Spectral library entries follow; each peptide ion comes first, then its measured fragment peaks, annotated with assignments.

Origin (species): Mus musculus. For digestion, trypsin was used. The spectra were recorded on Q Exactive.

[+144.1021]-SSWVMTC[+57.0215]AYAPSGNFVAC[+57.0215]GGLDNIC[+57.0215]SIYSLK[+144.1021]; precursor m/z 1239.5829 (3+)
120.08	14	immonium F
136.07	22	immonium Y
138.05	20	?
145.11	19	whole tag
159.09	16	immonium W
166.98	7	?
167.08	9	?
168.07	8	?
175.12	22	?
178.20	8	?
204.09	7	?
232.14	7	b1
242.11	8	PSG internal
259.10	8	SGN internal
274.12	9	SW internal
275.08	10	C[+57.0215]GG internal
291.21	87	y1
301.44	8	?
319.14	9	GNF internal
319.17	21	b2
343.14	11	?
343.16	9	LDN internal
356.16	15	PSGN internal
404.30	26	y2
473.88	8	?
475.23	11	?
477.26	47	a3
491.33	46	y3
503.19	7	DNIC[+57.0215] internal
503.23	18	PSGNF internal
505.25	71	b3
557.27	13	?
560.61	8	?
570.28	8	?
576.33	18	a4
585.27	8	?
602.29	10	PSGNFV internal
604.32	100	b4
654.39	46	y4
734.36	9	?
735.36	41	b5
756.50	8	?
767.48	10	y5
818.40	23	b6-H2O
836.41	22	b6
843.40	8	?
854.51	19	y6
887.42	16	?
905.43	9	?
966.50	9	?
968.44	8	a7
976.47	20	?
978.43	10	b7-H2O
996.44	15	b7
1012.05	11	?
1014.54	27	y7
1016.56	9	?
1067.48	16	b8
1191.15	23	?
1191.65	40	?
1230.55	12	b9
1231.54	8	?
1301.57	11	b10
1465.32	8	?
Match confidence: 99%